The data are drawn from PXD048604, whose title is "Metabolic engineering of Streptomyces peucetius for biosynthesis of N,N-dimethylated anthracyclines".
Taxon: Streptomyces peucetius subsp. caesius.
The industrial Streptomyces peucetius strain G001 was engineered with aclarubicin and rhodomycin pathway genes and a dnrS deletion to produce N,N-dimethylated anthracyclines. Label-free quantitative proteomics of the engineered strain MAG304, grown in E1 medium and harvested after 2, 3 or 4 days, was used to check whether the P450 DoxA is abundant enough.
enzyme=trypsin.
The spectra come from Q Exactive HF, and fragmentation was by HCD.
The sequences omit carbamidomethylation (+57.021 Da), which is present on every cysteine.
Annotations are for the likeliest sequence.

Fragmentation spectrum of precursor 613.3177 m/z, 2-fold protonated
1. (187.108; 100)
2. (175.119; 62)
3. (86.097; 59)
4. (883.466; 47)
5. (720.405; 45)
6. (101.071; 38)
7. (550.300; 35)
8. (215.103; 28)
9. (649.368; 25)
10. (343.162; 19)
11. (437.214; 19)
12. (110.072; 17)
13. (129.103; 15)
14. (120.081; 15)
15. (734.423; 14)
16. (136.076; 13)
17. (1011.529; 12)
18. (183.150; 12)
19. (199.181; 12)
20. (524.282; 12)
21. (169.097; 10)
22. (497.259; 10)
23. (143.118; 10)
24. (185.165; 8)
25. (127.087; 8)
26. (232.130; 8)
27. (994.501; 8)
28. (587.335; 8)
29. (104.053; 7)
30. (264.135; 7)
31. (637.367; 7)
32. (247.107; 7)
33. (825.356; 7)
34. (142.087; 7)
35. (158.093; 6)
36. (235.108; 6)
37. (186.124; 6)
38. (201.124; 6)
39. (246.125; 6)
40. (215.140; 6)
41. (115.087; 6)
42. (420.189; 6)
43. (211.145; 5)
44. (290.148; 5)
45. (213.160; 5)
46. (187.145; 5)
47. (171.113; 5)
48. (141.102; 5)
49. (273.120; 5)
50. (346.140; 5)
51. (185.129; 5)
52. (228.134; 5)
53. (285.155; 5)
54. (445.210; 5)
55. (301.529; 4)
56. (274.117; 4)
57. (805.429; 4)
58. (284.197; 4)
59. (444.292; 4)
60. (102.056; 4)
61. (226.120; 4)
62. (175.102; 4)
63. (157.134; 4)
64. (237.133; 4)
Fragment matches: 175.119 = y1, 290.148 = y2, 437.214 = y3, 550.300 = y4, 649.368 = y5, 720.405 = y6, 883.466 = y7, 1011.529 = y8, 215.103 = b2, 343.162 = b3, 158.093 = y1-NH3, 273.120 = y2-NH3, 420.189 = y3-NH3, 994.501 = y8-NH3, 497.259 = y8-H2O^2, 187.108 = a2, 143.118 = internal AV-CO, 171.113 = internal AV, 185.165 = internal VL-CO, 213.160 = internal VL, 228.134 = internal VQ, 235.108 = internal YA, 284.197 = internal AVL, 86.097 = L/I immonium, 101.071 = Q immonium, 120.081 = F immonium, 136.076 = Y immonium
Shortlist:
- DVQYAVLFDR (confidence 99%)
Mods: none
Molecular formula: C56H84N14O17
Monoisotopic mass: 1224.6139 Da
Bonds covered: 8 of 9
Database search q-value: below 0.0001
From protein: DUF6421 family protein (OGH68_04270, A0ABY6I411)
Organism: Streptomyces peucetius
Observed mass: 1224.621 Da